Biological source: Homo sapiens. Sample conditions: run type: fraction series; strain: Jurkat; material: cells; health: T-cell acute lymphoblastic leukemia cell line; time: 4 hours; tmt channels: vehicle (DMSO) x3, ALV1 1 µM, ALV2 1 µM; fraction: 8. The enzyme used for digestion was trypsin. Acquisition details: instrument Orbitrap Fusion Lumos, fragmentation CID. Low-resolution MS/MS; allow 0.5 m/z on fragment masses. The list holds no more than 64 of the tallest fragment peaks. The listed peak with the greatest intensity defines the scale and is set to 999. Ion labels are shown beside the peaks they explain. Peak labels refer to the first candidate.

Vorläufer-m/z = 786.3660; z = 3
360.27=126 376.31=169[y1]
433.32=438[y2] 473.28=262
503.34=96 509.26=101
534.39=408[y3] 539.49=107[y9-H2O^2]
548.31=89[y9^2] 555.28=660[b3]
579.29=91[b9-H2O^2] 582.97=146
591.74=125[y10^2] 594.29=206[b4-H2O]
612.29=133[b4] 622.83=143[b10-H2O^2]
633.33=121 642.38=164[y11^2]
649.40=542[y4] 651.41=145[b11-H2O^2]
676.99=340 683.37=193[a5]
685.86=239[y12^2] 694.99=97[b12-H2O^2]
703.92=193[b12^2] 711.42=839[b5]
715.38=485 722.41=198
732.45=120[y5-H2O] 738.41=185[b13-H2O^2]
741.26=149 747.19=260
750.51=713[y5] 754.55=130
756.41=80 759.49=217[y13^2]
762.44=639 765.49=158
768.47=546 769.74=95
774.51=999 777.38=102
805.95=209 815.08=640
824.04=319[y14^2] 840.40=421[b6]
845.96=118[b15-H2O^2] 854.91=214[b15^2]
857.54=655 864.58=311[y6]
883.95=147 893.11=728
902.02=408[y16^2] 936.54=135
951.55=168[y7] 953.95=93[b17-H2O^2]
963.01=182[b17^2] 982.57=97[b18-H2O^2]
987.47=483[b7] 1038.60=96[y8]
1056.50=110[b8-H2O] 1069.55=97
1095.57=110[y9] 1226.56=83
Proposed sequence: [TMT6plex]-SC[Trioxidation]SGVEFSTSGSSNTDTGK[TMT6plex]
How sure: 0.85
Other candidates: something else [0.15]
Elemental formula: C88[13C]8H155N23[15N]2O41S | Theoretical neutral mass: 2356.0742 Da | Protein match: Non-selective voltage-gated ion channel VDAC2 (VDAC2, P45880) | Species: Homo sapiens | Order taken from the database: S1-S3